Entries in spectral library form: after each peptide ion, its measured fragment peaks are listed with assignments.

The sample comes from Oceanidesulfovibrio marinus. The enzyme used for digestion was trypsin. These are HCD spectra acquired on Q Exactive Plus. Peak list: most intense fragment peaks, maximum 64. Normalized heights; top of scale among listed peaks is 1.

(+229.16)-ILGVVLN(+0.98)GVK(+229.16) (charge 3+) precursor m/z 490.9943
104.05 = 0.047
120.08 = 0.126
122.58 = 0.021
122.58 = 0.020
136.08 = 0.078
166.09 = 0.025
167.06 = 0.020
176.16 = 0.024
185.16 = 0.052 VL-CO internal
201.12 = 0.029 LN(+0.98)-CO internal
206.10 = 0.045
213.16 = 0.038 VL internal
229.12 = 0.064 LN(+0.98) internal
230.17 = 0.224 tag ion
233.16 = 0.026
237.17 = 0.083
247.20 = 0.024
248.18 = 0.027
249.16 = 0.026
251.12 = 0.339
261.16 = 0.024
279.12 = 0.257
286.14 = 0.031 LN(+0.98)G internal
294.72 = 0.024
305.13 = 0.023
310.13 = 0.023
315.26 = 0.036 a1
328.19 = 0.029 VLN(+0.98) internal
338.16 = 0.025
339.20 = 0.035
343.25 = 0.121 b1
349.24 = 0.038
375.27 = 0.025
376.28 = 1.000 y1
392.11 = 0.023
392.20 = 0.051
402.98 = 0.034
418.99 = 0.021
420.99 = 0.164
425.26 = 0.020
425.67 = 0.090
425.77 = 0.120
447.21 = 0.030
456.34 = 0.030 b2
457.30 = 0.027
473.33 = 0.181
475.34 = 0.435 y2
476.29 = 0.060
513.36 = 0.162 b3
532.37 = 0.306 y3
584.43 = 0.059 a4
588.43 = 0.303
612.43 = 0.446 b4
629.38 = 0.030 y4-H2O
647.39 = 0.210 y4
683.50 = 0.020 a5
711.50 = 0.333 b5
735.50 = 0.035
742.47 = 0.020
760.48 = 0.053 y5
772.44 = 0.119
824.58 = 0.021 b6
885.53 = 0.034
996.63 = 0.023 b8
Confidence: 99%

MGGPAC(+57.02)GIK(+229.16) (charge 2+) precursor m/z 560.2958
101.07 = 0.057
104.05 = 0.157 immonium M
110.07 = 0.116
113.11 = 0.068
115.09 = 0.128
133.04 = 0.072 immonium C(cam)
136.08 = 0.112
141.10 = 0.125 PA-CO internal
142.09 = 0.094
155.08 = 0.194 GP internal
159.11 = 0.145
169.10 = 0.131 PA internal
175.12 = 0.268
186.12 = 0.064
189.07 = 0.065 b2
212.10 = 0.144 GGP internal
226.12 = 0.158 GPA internal
230.15 = 0.090
230.17 = 0.303 tag ion
243.14 = 0.069
246.09 = 0.090 b3
248.18 = 0.072
255.14 = 0.104
272.17 = 0.053
283.14 = 0.162 GGPA internal
287.17 = 0.120
295.64 = 0.075
303.18 = 0.089
312.19 = 0.055
321.15 = 0.070
329.13 = 0.097 PAC(+57.02) internal
334.66 = 0.108
338.18 = 0.131
344.19 = 0.065
353.71 = 0.090 y4++
376.27 = 0.855 y1
385.19 = 0.066
386.15 = 0.077 GPAC(+57.02) internal
386.18 = 0.053 a5
400.28 = 0.070
414.18 = 0.107 b5
431.21 = 0.077
437.75 = 0.448 y6++
443.17 = 0.068
457.30 = 0.160
461.24 = 0.053
466.26 = 0.159 y7++
489.36 = 0.196 y2
526.27 = 0.053
528.31 = 0.234
528.80 = 0.699
539.34 = 0.058
546.38 = 1.000 y3
583.29 = 0.074
613.32 = 0.103
668.32 = 0.053
700.38 = 0.103
706.41 = 0.657 y4
776.38 = 0.058
777.45 = 0.220 y5
833.40 = 0.084
885.44 = 0.055
890.42 = 0.132
961.46 = 0.061
Confidence: 99%